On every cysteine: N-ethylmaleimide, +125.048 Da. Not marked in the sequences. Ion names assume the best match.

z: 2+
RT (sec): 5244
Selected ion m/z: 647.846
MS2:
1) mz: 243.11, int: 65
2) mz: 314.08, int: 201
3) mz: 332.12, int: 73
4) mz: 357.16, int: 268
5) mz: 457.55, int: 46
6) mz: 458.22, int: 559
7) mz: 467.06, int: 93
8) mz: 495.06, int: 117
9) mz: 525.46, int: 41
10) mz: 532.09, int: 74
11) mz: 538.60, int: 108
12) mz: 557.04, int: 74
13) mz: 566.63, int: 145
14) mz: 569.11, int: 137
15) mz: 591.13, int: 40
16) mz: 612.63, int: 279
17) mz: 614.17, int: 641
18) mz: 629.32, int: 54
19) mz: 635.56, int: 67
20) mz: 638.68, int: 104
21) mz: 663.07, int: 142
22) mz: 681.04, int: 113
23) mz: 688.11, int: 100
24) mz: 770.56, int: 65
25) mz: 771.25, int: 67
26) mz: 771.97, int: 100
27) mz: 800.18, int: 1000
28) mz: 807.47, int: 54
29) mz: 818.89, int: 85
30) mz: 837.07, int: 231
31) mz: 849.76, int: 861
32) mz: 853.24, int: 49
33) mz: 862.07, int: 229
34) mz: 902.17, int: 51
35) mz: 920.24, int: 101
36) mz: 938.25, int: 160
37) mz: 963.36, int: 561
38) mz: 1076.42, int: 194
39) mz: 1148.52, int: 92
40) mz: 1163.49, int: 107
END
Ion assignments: 357.16 is y3 +PLK, 458.22 is y4 +T, 557.04 is y5 +V, 614.17 is y6 +G, 800.18 is y7 +W, 963.36 is y8 +Y, 1076.42 is y9 +I, 538.60 is y9++, 1163.49 is y10 +S, 332.12 is b3 +MSI, 495.06 is b4 +Y, 681.04 is b5 +W, 837.07 is b7 +GV, 938.25 is b8 +T, 1148.52 is b10 +PL, 243.11 is y2-NH3, 314.08 is b3-H2O, 663.07 is b5-H2O, 920.24 is b8-H2O, 467.06 is a4, 638.68 is prec-H2O++
Matches: {"MSIYWGVTPLK": "confident, 99%"}
Modifications: none | Molecular formula: C62H95N13O15S | Calculated monoisotopic mass: 1293.6791 Da | Neutral mass: 1293.677 Da | Order taken from the database: P9-L10

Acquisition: Proteins were subjected to digestion with trypsin. The spectra come from Orbitrap Fusion Lumos, and fragmentation was by CID. Fragments were measured at unit resolution, so match them within 0.5 m/z.